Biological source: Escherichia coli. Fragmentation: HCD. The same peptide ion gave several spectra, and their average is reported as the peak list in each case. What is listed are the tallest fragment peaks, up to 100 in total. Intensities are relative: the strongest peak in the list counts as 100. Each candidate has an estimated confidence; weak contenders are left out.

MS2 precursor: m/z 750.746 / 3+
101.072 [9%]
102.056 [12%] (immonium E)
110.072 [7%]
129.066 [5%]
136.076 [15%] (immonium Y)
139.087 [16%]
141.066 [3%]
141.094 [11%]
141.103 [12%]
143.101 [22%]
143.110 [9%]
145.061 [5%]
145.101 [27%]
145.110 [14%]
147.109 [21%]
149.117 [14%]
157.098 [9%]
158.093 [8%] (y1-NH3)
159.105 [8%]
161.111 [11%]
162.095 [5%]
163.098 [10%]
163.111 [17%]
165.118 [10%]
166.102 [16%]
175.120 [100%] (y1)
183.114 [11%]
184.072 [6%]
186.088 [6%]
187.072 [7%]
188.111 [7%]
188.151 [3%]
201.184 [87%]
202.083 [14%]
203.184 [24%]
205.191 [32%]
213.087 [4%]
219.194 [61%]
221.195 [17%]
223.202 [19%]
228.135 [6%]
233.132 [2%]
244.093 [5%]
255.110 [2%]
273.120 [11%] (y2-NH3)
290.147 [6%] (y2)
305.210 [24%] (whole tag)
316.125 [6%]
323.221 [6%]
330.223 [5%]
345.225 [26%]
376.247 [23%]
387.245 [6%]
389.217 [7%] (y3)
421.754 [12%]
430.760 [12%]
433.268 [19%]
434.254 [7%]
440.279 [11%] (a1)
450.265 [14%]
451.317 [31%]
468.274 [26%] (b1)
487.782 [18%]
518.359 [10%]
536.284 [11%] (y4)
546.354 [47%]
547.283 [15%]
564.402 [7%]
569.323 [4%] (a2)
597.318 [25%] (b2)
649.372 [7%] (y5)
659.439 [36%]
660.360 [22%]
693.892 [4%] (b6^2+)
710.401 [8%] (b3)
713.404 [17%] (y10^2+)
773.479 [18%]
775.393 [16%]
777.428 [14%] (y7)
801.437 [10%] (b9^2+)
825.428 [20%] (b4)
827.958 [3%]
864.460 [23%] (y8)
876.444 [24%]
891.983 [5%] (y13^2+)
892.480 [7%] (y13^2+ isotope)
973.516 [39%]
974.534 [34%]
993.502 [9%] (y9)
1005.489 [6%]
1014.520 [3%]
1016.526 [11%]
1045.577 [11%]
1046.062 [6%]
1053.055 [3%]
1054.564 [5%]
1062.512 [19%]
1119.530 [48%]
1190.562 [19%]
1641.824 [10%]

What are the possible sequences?
(itraq8)-YEIDK(itraq8)ESGALFVDR, probability 99%